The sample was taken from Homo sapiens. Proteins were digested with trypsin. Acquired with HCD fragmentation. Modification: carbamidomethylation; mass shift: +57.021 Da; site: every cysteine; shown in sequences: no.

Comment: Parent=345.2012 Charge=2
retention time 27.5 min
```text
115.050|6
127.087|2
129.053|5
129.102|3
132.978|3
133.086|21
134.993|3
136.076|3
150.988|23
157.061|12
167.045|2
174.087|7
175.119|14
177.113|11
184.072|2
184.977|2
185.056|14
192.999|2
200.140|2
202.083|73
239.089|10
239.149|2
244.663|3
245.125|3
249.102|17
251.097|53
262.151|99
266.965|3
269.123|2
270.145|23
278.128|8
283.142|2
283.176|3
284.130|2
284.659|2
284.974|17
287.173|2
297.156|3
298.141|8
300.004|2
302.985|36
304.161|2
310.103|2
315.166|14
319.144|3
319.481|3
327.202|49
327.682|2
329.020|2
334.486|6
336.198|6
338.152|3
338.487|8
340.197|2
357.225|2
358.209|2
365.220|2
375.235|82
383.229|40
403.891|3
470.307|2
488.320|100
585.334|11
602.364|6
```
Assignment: SNLLSR
Match confidence: 0.65
Other candidates: SNILSR, 0.25
Identified fragments, assuming the first:
```text
115.050|6 none
127.087|2 none
129.053|5 none
129.102|3 none
132.978|3 none
133.086|21 none
134.993|3 none
136.076|3 none
150.988|23 none
157.061|12 none
167.045|2 none
174.087|7 a2
175.119|14 y1
177.113|11 none
184.072|2 b2-18
184.977|2 none
185.056|14 b2-17
192.999|2 none
200.140|2 none
202.083|73 b2
239.089|10 none
239.149|2 none
244.663|3 y4(2+)
245.125|3 y2-17
249.102|17 none
251.097|53 none
262.151|99 y2
266.965|3 none
269.123|2 none
270.145|23 none
278.128|8 none
283.142|2 none
283.176|3 none
284.130|2 none
284.659|2 none
284.974|17 none
287.173|2 a3
297.156|3 b3-18
298.141|8 b3-17
300.004|2 none
302.985|36 none
304.161|2 none
310.103|2 none
315.166|14 b3
319.144|3 none
319.481|3 none
327.202|49 none
327.682|2 none
329.020|2 none
334.486|6 none
336.198|6 precursor-18(2+)
338.152|3 none
338.487|8 none
340.197|2 none
357.225|2 y3-18
358.209|2 y3-17
365.220|2 none
375.235|82 y3
383.229|40 none
403.891|3 none
470.307|2 y4-18
488.320|100 y4
585.334|11 y5-17
602.364|6 y5
```